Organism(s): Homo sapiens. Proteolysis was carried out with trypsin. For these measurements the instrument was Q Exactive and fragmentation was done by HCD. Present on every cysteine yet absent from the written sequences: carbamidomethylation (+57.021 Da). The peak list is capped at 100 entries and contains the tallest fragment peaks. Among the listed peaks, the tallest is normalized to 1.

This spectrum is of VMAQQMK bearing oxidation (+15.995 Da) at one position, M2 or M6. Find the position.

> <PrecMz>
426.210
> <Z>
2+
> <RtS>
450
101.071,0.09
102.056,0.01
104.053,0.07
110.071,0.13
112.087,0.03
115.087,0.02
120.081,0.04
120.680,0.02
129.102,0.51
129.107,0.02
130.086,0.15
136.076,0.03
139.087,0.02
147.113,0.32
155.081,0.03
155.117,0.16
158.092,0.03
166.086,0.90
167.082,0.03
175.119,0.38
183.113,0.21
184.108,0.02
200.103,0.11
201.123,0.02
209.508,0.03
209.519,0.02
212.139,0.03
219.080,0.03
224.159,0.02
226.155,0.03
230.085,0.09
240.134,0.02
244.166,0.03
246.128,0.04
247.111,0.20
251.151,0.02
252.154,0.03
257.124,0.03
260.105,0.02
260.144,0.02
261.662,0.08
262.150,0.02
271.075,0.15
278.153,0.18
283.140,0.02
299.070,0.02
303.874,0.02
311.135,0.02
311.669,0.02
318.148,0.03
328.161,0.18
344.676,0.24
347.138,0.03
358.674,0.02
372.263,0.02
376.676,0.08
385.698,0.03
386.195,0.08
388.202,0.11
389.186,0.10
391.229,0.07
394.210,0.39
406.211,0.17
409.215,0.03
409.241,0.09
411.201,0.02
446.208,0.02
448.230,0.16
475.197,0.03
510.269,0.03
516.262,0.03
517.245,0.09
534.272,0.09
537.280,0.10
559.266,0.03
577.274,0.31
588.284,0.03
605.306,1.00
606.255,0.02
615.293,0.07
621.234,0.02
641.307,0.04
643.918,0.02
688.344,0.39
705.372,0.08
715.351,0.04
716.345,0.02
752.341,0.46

The observation of b2 at 247.111, y2 at 278.153 and y5 at 605.306 is consistent with M2 and inconsistent with M6. M2 carries the modification: VM[Oxidation]AQQMK.

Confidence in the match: near certain
Annotated peaks:
- immonium Q, 101.071
- immonium M, 104.053
- y1-H2O, 129.102
- y1-NH3, 130.086
- y1, 147.113
- b2-CH4SO, 183.113
- b2, 247.111
- y2-H2O, 260.144
- y2, 278.153
- b3, 318.148
- AQQ internal, 328.161
- y6-CH4SO++, 344.676
- M[Oxidation]AQ internal, 347.138
- y6++, 376.676
- y3-H2O, 388.202
- y3-NH3, 389.186
- p-CH4SO++, 394.210
- y3, 406.211
- b4, 446.208
- M[Oxidation]AQQ internal, 475.197
- b5-CH4SO, 510.269
- y4-H2O, 516.262
- y4-NH3, 517.245
- y4, 534.272
- y5-NH3, 588.284
- y5, 605.306
- b6-CH4SO, 641.307
- y6-CH4SO, 688.344
- y6, 752.341